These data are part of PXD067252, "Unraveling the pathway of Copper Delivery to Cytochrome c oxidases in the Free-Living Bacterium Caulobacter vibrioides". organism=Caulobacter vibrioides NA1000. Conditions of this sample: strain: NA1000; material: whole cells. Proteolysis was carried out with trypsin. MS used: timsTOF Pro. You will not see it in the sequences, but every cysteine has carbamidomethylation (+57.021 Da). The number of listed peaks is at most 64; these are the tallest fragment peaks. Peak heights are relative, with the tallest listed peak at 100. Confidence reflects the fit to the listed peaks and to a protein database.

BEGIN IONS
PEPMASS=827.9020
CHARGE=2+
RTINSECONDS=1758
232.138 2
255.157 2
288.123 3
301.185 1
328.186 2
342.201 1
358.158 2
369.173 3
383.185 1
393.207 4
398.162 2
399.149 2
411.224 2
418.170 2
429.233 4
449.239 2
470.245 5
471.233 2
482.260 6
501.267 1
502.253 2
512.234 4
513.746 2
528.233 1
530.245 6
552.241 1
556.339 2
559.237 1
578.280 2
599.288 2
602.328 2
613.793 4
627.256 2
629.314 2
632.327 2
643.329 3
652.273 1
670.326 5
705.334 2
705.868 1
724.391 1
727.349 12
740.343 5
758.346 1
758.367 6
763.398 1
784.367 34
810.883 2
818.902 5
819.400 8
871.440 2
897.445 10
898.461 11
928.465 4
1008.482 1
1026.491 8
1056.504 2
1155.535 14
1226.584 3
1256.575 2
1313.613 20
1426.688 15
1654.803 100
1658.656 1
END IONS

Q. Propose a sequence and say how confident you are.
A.
* EVISAEELGGAETHGR (99%)

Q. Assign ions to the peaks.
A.
y2 232.138
b3 342.201
b4-H2O 411.224
b4 429.233
y9++ 449.239
y4 470.245
b5-H2O 482.260
y10++ 513.746
y11++ 578.280
y5 599.288
y12++ 613.793
b6 629.314
y6 670.326
y14-NH3++ 705.334
y7 727.349
b7-H2O 740.343
b7 758.367
y15++ 763.398
y8 784.367
parent-H2O++ 818.902
parent-NH3++ 819.400
b8 871.440
y9 897.445
b9 928.465
y10-H2O 1008.482
y10 1026.491
b11 1056.504
y11 1155.535
y12 1226.584
y13 1313.613
y14 1426.688
parent 1654.803